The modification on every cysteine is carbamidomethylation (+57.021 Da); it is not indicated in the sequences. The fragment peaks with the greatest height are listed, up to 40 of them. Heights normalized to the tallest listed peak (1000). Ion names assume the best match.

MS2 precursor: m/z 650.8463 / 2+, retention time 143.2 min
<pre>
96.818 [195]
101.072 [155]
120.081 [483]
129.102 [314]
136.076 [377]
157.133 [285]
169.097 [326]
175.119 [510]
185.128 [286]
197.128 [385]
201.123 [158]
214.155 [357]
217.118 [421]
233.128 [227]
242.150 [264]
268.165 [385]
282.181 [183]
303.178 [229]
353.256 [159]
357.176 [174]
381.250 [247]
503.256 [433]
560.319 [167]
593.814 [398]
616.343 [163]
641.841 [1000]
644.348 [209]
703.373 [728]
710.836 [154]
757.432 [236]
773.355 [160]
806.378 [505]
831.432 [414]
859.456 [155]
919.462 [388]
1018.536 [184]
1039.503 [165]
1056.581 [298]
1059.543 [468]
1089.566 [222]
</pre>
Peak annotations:
101.072: a1
175.119: y1
214.155: a2
242.150: b2
303.178: y2
357.176: b3
503.256: y4
616.343: y5
641.841: precursor-H2O^2
703.373: y6
831.432: y7
1059.543: y9
Best hit: QLDLQSIAEQR
Match probability: 99%
Competing matches: nothing close
Chemical formula: C54H93N17O20 | Theoretical neutral mass: 1299.6783 Da | Share of listed intensity explained: 39% | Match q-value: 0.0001 | Precursor neutral mass: 1299.678 Da | Residues whose order the peaks leave open: Q1-L2, A8-E9
Probable co-eluting peptide: IPAVIWEQSTR [z=2] - b3 282.181, b4 381.250, y6 806.378, y7 919.462, y8 1018.536, y9 1089.566

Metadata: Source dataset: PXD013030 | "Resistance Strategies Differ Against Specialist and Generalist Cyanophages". Sample details: organism: Synechococcus; treatment: uninfected. The proteins underwent trypsin digestion. MS instrument: Q Exactive | fragmentation: HCD.